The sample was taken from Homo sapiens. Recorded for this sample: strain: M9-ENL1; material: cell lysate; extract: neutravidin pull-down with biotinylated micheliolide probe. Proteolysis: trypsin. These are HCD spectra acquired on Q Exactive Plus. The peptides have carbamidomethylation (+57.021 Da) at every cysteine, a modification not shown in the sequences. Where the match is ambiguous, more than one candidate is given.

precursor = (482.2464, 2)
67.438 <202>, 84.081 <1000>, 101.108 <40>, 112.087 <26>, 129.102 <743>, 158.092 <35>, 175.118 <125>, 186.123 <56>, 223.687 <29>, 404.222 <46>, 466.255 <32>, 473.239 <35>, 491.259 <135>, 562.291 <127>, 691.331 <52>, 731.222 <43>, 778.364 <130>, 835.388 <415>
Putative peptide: KGSEASAASR, near certain
Mods: none
Elemental formula: C37H66N14O16
Calculated monoisotopic mass: 962.4781 Da
Matched intensity: 68%
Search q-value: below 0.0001
From protein: Huntingtin (HTT, P42858)
Residues: 1202-1211
Measured neutral mass: 962.478 Da
Order taken from the database: A7-S9
Ions assigned: 175.12 y_1 | 404.22 y_4 | 491.26 y_5 | 562.29 y_6 | 691.33 y_7 | 778.36 y_8 | 835.39 y_9 | 186.12 b_2 | 473.24 b_5 | 158.09 y_1-17 | 101.11 a_1 | 84.08 imm(K-17) | 112.09 imm(R-17)